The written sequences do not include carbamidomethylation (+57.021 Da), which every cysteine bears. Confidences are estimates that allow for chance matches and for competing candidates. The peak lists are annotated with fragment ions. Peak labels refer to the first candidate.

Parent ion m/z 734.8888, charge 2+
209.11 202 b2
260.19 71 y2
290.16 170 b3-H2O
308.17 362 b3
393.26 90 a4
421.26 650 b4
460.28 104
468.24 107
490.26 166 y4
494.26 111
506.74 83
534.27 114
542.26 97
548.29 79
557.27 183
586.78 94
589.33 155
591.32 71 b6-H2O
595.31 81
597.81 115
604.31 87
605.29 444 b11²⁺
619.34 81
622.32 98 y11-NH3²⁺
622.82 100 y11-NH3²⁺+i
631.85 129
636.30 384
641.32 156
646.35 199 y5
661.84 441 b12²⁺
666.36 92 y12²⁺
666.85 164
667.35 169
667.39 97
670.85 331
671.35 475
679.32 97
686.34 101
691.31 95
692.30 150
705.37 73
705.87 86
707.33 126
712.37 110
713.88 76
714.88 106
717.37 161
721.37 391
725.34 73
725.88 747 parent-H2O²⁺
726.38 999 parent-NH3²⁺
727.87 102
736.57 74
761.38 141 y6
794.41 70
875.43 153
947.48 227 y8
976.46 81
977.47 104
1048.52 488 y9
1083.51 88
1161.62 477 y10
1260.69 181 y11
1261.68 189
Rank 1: HAVITSVDRDDLK (70%); alternatively HAVITSVDRDDIK (30%)

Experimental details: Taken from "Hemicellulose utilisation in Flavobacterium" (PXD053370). In terms of species, the sample is from Flavobacterium sp. F52. The protein sample was treated with trypsin for digestion. The mass spectrometer used for acquisition was Orbitrap Fusion.